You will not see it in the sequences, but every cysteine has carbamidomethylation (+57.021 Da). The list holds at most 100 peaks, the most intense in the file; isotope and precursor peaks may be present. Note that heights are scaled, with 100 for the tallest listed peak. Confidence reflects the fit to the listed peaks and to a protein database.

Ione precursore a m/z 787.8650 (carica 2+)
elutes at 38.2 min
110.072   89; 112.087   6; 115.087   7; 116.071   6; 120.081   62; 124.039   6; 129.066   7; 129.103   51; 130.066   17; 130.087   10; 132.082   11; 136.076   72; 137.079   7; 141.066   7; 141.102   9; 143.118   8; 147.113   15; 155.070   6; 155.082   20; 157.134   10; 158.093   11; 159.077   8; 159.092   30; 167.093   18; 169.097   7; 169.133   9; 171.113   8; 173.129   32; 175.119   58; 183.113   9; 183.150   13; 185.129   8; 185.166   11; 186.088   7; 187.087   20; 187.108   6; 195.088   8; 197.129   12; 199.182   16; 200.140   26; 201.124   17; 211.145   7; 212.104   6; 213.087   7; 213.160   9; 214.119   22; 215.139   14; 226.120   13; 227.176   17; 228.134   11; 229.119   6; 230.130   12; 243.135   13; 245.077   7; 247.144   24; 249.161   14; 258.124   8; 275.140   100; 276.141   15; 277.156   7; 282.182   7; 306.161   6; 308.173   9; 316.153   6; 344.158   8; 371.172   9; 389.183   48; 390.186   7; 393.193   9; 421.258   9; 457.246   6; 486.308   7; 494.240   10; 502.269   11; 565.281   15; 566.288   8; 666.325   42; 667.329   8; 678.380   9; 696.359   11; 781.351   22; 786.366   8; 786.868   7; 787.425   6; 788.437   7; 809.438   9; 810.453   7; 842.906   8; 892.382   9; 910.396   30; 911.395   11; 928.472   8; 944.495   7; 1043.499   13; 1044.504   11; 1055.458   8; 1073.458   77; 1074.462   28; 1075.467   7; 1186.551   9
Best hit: [+27.9949]-FVNIYEDTATSMR - 0.80
Interpreted peaks: {"175.12": "y1 +R", "306.16": "y2 +M", "393.19": "y3 +S", "494.24": "y4 +T", "565.28": "y5 +A", "666.33": "y6 +T", "781.35": "y7 +D", "910.40": "y8 +E", "1073.46": "y9 +Y", "1186.55": "y10 +I", "275.14": "b2 +[+27.9949]-FV", "389.18": "b3 +N", "502.27": "b4 +I", "158.09": "y1-NH3", "1055.46": "y9-H2O", "371.17": "b3-H2O", "892.38": "b7-NH3", "247.14": "a2", "200.14": "int NI-CO", "214.12": "int VN", "228.13": "int NI", "245.08": "int ED", "249.16": "int IY-CO", "277.16": "int IY", "112.09": "imm. R-NH3", "120.08": "imm. F", "136.08": "imm. Y", "137.08": "imm. Y iso1", "276.14": "b2 iso1", "390.19": "b3 iso1", "566.29": "y5 iso1", "667.33": "y6 iso1", "911.40": "y8 iso1", "1074.46": "y9 iso1", "1075.47": "y9 iso2"}

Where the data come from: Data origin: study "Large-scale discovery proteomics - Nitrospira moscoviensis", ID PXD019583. The sample originates from Nitrospira moscoviensis. Sample details: strain: M-1; genome: NZ_CP011801.1; material: cells; medium: NOB mineral salts medium with nitrite; setting: membrane bioreactor, steady state; extract: membrane protein fraction (DDM solubilised). The proteins underwent trypsin digestion. The instrument was Q Exactive.